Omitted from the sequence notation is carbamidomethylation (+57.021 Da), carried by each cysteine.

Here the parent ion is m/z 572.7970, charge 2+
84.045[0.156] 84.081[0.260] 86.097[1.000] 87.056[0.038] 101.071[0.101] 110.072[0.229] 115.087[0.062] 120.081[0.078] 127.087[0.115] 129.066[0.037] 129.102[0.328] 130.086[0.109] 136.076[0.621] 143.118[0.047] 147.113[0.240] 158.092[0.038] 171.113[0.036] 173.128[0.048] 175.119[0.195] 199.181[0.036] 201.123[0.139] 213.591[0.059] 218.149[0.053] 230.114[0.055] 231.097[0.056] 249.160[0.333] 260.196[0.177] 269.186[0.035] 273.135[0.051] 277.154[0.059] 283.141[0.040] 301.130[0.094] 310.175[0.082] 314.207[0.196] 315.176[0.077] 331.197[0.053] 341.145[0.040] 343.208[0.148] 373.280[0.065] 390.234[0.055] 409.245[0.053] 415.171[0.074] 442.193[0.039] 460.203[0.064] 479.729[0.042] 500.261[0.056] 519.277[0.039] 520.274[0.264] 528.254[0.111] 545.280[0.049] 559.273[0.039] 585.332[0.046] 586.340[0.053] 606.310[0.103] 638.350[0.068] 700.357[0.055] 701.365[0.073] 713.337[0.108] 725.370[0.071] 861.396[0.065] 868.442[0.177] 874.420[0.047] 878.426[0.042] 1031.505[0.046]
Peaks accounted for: 147.11: y1, 310.18: y2, 409.25: y3, 638.35: y5, 868.44: y7, 1031.51: y8, 277.15: b2, 129.10: y1-H2O, 130.09: y1-NH3, 520.27: y4-NH3, 249.16: a2, 230.11: TQ internal, 231.10: TE internal, 460.20: TETQ internal, 84.05: imm(E-H2O), 84.08: imm(K-NH3), 86.10: imm(L/I), 101.07: imm(Q), 136.08: imm(Y)
Proposed peptides: {"IYTETQVYK": 0.99}
Mass error: -1.5 ppm
Intensity explained: 55%
Bond coverage: 6 of 8
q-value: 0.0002
Source protein: NADH dehydrogenase [ubiquinone] 1 beta subcomplex subunit 6 (DPMN_089876, A0A9D4QYL7)
Organism: Dreissena polymorpha
Measured neutral mass: 1143.579 Da

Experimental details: Species: Dreissena polymorpha. Cleaved with trypsin. MS/MS acquired on Q Exactive.